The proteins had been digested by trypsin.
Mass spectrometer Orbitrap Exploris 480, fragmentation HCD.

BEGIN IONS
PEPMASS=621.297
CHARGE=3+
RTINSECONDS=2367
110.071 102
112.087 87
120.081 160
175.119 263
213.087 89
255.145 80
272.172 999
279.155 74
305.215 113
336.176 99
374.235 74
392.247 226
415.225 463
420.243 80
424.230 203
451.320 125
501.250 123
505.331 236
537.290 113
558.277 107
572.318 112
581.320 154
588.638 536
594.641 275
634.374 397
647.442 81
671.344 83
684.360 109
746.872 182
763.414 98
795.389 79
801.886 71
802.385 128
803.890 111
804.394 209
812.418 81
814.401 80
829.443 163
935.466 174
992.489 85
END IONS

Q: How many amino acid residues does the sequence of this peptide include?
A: The peptide has 14 residues.

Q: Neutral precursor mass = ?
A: Mass (neutral) 1860.869 Da, computed as (m/z − 1.00728) × 3.

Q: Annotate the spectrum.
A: y1 = 175.119; y2 = 272.172; b1 = 392.247; b2 = 505.331; b3 = 634.374; b4 = 763.414; b6 = 935.466; b7 = 992.489; y2-NH3 = 255.145; y8-H3PO4 = 829.443; y8-H3PO4 2+ = 415.225; y10-H3PO4 2+ = 501.250; b12-H3PO4 2+ = 746.872; precursor-H3PO4 3+ = 588.638; R-NH3 immonium = 112.087; F immonium = 120.081; whole tag = 305.215

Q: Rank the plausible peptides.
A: [+304.2071]-SIEEGDGAFGRS[+79.9663]PR
Reliability: 99%

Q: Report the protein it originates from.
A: GRB10-interacting GYF protein 1 (GIGYF1, O75420), residues 137 to 150.

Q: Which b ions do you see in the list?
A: b1, b2, b3, b4, b6 and b7.

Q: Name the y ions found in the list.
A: y1 and y2.